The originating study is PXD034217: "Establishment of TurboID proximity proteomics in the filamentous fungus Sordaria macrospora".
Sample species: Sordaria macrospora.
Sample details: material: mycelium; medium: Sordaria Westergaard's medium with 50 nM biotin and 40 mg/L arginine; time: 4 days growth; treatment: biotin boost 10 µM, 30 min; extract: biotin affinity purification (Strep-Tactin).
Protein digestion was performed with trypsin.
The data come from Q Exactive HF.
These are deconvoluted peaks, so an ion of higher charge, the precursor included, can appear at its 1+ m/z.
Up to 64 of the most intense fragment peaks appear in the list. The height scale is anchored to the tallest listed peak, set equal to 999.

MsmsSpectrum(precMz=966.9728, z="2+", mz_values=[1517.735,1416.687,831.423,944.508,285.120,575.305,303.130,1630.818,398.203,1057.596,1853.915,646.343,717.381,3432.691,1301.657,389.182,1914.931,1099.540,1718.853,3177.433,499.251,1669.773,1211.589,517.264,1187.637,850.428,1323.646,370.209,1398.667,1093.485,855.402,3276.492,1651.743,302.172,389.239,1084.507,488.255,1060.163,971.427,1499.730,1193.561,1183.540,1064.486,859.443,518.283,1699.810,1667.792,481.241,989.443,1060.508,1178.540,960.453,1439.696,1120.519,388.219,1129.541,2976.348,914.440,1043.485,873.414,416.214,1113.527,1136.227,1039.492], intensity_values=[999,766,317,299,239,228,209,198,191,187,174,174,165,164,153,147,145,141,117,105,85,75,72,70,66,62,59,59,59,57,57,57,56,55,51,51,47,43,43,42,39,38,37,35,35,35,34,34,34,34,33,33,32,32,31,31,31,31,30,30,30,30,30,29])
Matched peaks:
389.24 → y3 +ELK
518.28 → y4 +E
575.31 → y5 +G
646.34 → y6 +A
717.38 → y7 +A
831.42 → y8 +N
944.51 → y9 +L
1057.60 → y10 +L
1301.66 → y12 +DE
1416.69 → y13 +N[+0.9840]
1517.74 → y14 +T
1630.82 → y15 +L
303.13 → b3 +SQS
416.21 → b4 +L
517.26 → b5 +T
989.44 → b9
1398.67 → y13-H2O
1499.73 → y14-H2O
850.43 → y16-H2O++
285.12 → b3-H2O
398.20 → b4-H2O
499.25 → b5-H2O
971.43 → b9-H2O
1084.51 → b10-H2O
388.22 → a4
302.17 → int SLT
370.21 → int LNAA
Plausible peptides:
1. SQSLTN[+0.9840]DELLNAAGEELK - near certain
Chemical formula: C80H133N21O34
Calculated monoisotopic mass: 1931.9324 Da
Error: -0.7 ppm
Measured neutral mass: 1931.931 Da
Order not fixed by the main ion series: S1-S3, D7-E8, E16-K18